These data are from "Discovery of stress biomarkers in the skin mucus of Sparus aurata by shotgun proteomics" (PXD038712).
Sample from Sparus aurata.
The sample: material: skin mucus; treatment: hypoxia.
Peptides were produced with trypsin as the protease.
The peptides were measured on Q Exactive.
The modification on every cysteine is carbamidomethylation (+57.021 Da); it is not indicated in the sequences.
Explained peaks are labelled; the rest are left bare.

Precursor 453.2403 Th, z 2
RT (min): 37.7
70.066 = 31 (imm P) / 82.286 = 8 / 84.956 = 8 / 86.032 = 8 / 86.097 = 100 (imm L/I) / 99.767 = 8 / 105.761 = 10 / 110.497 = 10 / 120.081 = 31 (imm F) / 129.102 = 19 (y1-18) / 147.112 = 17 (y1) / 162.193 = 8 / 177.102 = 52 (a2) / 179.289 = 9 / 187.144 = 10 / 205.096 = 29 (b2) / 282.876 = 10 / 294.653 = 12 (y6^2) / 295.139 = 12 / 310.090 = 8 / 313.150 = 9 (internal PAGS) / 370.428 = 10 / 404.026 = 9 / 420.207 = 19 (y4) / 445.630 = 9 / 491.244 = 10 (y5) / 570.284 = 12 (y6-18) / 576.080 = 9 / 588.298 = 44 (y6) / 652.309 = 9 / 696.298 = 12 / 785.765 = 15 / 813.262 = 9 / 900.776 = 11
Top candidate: GFLPAGSEK
Confidence: 0.99
Other possibilities: nothing close
PTMs: none
Elemental formula: C41H64N10O13
Error: +0.7 ppm
Matched intensity: 66%
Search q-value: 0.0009